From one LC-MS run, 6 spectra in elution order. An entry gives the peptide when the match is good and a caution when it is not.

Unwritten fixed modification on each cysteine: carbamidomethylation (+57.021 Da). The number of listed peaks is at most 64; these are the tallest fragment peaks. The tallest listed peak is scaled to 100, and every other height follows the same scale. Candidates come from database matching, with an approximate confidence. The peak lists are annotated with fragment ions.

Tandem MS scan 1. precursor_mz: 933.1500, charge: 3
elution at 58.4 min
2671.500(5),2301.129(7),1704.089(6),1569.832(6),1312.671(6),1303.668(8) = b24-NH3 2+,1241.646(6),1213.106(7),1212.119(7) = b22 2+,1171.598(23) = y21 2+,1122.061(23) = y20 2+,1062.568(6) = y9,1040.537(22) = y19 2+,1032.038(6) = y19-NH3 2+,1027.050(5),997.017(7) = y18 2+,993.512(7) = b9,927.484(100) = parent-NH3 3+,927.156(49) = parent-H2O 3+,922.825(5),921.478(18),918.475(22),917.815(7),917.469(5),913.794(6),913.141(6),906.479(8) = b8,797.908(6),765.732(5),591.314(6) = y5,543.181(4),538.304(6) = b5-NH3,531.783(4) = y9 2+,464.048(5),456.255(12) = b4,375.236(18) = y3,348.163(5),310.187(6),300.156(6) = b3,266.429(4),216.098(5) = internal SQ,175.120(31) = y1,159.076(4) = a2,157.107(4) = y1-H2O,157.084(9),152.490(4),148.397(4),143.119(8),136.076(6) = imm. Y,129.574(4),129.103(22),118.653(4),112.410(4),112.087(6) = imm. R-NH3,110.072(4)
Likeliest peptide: [Acetyl]-SGLRVYSTSVTGSREIKSQQSEVTR
Reliability: 0.90
Runners-up: none
Precursor mass error: -3.0 ppm
From protein: SH3 domain-binding glutamic acid-rich-like protein 3 (SH3BGRL3, Q9H299)
Residues whose order the peaks leave open: S1-L3, V10-I16, K17-Q20, S21-E22, V23-T24

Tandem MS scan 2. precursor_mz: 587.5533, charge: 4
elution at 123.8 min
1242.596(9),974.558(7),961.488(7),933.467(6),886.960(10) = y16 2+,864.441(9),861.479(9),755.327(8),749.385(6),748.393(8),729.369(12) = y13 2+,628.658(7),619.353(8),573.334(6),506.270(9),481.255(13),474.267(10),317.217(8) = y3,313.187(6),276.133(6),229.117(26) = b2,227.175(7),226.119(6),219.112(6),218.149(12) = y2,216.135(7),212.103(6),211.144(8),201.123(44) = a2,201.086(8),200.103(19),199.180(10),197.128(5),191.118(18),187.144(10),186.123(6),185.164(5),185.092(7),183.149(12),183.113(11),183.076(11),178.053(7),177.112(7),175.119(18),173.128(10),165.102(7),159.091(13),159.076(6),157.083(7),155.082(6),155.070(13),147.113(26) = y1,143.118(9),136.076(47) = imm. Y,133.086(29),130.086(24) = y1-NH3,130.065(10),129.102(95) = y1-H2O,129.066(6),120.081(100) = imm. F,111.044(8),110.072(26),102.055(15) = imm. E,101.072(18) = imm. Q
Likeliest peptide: VEAFQTTISKYFSERGDAVAK
Reliability: 0.90
Runners-up: none
Precursor mass error: -0.6 ppm
From protein: Proteasome activator complex subunit 2 (PSME2, Q9UL46)
Residues whose order the peaks leave open: V1-E2, A3-Q5, T6-I8, S9-A18

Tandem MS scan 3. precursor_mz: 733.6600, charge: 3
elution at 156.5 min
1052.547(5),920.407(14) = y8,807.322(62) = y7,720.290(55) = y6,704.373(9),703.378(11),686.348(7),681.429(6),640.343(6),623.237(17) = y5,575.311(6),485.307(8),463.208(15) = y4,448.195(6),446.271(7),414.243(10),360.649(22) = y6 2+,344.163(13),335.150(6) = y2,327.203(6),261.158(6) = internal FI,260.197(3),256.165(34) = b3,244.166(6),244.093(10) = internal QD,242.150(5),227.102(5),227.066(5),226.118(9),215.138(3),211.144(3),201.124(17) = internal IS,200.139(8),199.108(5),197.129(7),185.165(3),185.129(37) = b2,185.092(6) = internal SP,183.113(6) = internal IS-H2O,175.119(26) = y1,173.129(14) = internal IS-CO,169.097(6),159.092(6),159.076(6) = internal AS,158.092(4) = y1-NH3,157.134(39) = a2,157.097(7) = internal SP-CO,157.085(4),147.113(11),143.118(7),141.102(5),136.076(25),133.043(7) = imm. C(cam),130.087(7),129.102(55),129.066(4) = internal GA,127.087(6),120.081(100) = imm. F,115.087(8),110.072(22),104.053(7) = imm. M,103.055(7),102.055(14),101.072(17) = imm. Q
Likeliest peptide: AIAIASDMQDDFISPCGACR at M+1
Reliability: 0.85
Runners-up: none
From protein: Cytidine deaminase (CDA, P32320)
Residues whose order the peaks leave open: A1-I2, I4-F12, G17-A18

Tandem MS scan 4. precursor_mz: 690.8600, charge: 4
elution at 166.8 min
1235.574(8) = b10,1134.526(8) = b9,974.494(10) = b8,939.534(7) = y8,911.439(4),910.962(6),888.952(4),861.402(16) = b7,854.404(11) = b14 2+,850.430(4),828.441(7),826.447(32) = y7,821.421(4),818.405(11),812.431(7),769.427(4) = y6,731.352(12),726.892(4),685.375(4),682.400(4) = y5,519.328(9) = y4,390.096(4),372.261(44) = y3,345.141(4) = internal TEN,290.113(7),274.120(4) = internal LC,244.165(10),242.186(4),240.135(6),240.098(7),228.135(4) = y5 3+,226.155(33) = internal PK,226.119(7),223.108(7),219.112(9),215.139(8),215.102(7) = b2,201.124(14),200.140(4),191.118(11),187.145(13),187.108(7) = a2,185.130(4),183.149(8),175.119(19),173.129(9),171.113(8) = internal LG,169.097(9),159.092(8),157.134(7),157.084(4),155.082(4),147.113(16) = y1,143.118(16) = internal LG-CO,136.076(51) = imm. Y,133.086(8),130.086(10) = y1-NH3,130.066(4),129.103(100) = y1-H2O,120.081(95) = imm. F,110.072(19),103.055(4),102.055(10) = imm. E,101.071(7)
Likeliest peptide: VDVFREDLCTKTENLLGSYFPKK at M+1
Reliability: 0.90
Runners-up: none
From protein: Proteasome activator complex subunit 1 (PSME1, Q06323)
Residues whose order the peaks leave open: V1-D2, V3-D7, K11-N14, P21-K22

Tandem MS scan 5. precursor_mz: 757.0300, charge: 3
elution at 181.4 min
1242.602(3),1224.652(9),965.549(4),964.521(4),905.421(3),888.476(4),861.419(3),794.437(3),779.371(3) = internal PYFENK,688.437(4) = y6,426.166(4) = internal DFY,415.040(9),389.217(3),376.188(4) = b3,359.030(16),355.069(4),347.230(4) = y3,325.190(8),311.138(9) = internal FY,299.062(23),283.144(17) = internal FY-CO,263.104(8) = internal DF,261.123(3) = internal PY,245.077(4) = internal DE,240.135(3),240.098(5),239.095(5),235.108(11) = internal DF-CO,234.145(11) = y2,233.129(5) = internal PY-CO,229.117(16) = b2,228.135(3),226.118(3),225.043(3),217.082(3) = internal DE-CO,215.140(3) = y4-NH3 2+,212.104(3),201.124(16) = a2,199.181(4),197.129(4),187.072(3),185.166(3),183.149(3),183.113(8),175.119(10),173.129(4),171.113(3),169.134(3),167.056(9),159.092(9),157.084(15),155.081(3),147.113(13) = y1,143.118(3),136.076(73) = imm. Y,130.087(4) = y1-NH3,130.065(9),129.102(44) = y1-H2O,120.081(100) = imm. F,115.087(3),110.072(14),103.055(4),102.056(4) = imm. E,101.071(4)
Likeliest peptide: IDFYFDEN[Deamidated]PYFENKVLSK
Reliability: 0.75
Runners-up: IDFYFDENPYFENKVLSK at M+1 0.15
From protein: Protein SET (SET, Q01105)

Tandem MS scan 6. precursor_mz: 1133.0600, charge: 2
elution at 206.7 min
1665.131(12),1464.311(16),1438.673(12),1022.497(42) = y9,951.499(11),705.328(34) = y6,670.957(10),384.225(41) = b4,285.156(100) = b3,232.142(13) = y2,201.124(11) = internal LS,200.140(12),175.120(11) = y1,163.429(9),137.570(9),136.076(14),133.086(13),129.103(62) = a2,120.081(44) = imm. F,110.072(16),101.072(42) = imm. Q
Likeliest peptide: GVQVVACLSVNDAFVTGEWGR at M+1
Reliability: 0.70
Runners-up: GVQVVACLSVN[Deamidated]DAFVTGEWGR 0.20
From protein: Peroxiredoxin-5, mitochondrial (PRDX5, P30044)

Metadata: Biological source: Homo sapiens. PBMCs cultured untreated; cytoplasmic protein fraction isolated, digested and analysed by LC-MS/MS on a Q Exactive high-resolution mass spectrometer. The sample: material: peripheral blood mononuclear cells; treatment: untreated control; extract: cytoplasmic proteins; method: LC-MS/MS, Q Exactive. Digestion enzyme: trypsin. Precursors were fragmented using HCD.